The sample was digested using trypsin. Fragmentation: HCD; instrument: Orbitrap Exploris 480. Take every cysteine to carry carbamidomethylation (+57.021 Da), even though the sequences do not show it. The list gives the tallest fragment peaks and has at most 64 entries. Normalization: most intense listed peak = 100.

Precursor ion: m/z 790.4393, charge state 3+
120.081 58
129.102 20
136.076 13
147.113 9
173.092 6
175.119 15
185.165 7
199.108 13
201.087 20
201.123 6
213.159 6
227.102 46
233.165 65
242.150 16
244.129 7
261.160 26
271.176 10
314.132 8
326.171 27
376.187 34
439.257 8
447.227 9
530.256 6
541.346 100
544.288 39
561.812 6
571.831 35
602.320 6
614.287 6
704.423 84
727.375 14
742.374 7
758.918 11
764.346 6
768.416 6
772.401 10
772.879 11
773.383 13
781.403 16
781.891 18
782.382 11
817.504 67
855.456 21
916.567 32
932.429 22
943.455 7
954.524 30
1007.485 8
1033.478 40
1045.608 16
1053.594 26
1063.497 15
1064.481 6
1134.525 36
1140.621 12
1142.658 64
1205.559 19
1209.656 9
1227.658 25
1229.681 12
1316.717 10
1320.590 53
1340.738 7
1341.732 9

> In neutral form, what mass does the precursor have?
First m/z − 1.00728, then × 3: 2368.296 Da.

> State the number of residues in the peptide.
22 amino acid residues.

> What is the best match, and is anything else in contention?
AEIQGDKIVVSSPEVLYPVAVR
Estimated probability: 99%
Could also be: none in contention

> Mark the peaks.
175.119: y1
541.346: y5
271.176: y5²⁺
916.567: y8
1045.608: y9
1142.658: y10
571.831: y10²⁺
1229.681: y11
1316.717: y12
201.087: b2
742.374: b7
855.456: b8
954.524: b9
1053.594: b10
1140.621: b11
1227.658: b12
727.375: b14²⁺
561.812: b11-H2O²⁺
1209.656: b12-H2O
173.092: a2
185.165: IV-CO internal
199.108: PE-CO internal
213.159: IV internal
227.102: PE internal
242.150: IQ internal
244.129: DK internal
314.132: SPE internal
326.171: PEV internal
439.257: PEVL internal
602.320: PEVLY internal
136.076: Imm-Y
Apparently also in the isolation window: FLDATTDICPNWK (2+), giving y1 147.113, b2 261.160, b3 376.187, b4 447.227, y4 544.288, b7 764.346, y7 932.429, y8 1033.478, y9 1134.525, y10 1205.559, y11 1320.590